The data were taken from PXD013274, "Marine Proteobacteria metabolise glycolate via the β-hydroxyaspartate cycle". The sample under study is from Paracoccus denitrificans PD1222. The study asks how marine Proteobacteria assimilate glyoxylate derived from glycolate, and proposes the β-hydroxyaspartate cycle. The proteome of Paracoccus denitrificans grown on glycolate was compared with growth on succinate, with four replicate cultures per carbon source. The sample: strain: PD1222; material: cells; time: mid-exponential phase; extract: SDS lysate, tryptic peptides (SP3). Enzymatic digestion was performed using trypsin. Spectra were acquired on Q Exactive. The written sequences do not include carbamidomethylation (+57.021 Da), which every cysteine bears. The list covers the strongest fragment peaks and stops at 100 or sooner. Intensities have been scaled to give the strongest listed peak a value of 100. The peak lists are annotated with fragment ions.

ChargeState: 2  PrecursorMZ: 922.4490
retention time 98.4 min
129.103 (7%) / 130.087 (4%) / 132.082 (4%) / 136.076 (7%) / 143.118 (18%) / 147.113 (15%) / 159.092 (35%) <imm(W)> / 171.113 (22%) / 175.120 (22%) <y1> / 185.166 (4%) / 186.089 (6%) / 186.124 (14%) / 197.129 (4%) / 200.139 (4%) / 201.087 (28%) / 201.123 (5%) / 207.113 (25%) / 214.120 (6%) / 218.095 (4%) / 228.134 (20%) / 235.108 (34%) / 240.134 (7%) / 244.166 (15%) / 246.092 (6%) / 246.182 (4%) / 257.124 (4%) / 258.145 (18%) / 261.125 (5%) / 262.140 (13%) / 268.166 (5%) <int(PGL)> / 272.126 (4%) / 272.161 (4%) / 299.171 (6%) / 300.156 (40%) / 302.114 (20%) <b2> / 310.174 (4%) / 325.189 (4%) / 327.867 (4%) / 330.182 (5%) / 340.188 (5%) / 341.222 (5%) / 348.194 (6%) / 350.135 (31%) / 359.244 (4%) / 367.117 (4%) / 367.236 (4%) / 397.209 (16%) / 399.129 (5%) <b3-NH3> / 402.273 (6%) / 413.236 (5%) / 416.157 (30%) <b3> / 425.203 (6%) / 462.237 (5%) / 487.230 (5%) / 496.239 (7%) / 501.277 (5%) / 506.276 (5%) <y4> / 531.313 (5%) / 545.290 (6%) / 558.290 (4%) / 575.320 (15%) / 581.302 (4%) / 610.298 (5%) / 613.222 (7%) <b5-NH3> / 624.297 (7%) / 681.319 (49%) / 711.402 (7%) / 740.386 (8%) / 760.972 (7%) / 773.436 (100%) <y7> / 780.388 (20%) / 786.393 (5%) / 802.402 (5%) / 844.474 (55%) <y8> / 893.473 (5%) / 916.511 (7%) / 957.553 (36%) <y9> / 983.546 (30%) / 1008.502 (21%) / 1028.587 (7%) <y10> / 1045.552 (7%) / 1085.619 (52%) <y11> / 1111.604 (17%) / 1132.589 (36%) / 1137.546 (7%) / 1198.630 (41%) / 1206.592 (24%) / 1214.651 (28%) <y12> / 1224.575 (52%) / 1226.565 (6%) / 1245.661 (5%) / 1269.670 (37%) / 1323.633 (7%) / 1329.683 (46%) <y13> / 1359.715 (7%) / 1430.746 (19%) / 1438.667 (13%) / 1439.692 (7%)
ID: WDNVDEGALAPGLSLMR (prob. 90%)
Monoisotopic mass: 1842.8934 Da
Intensity explained: 32%
Bond coverage: 11 of 16
Protein match: FAD-binding 9, siderophore-interacting domain protein (Pden_4240, A1B9W0)
Stretches of unproven order: W1-D2, P11-L13, S14-M16
Another precursor seems to contribute: GLSFDVSEDLVGGAAYDK (2+), giving y1 147.113, b2 171.113, b3 258.145, y2 262.140, y3 425.203, y4 496.239, y6 624.297, y7 681.319, y8 780.388, y9 893.473, y10 1008.502, y11 1137.546, y12 1224.575, y14 1438.667